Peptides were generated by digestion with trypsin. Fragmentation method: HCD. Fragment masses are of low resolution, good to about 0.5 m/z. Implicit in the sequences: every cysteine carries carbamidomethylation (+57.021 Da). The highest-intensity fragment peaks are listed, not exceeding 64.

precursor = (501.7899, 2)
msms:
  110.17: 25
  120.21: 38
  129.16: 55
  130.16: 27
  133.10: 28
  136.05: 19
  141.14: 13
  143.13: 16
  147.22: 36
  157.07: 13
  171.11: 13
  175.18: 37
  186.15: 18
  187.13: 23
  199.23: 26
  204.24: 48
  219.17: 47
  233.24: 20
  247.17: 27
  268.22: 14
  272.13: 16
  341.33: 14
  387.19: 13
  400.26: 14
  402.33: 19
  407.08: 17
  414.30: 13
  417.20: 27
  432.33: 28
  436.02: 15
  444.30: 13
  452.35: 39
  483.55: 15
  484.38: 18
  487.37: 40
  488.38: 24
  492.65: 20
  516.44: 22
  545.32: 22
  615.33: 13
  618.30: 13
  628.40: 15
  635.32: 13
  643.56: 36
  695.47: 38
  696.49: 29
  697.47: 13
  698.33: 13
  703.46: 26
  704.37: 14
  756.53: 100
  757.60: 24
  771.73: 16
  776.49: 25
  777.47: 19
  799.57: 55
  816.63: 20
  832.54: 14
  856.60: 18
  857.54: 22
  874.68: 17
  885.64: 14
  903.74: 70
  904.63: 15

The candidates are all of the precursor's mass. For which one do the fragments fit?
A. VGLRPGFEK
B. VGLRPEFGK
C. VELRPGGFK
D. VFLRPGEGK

(D)
Matched b and y ions per candidate: 5 for A, 8 for B, 5 for C and 12 for D.

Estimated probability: 99%
Marked peaks: 147.22 y1, 204.24 y2, 487.37 y5, 643.56 y6, 756.53 y7, 903.74 y8, 452.35 y8^2+, 247.17 b2, 516.44 b4, 799.57 b7, 856.60 b8, 129.16 y1-H2O, 885.64 y8-H2O, 219.17 a2, 120.21 imm F, 757.60 y7 13C, 904.63 y8 13C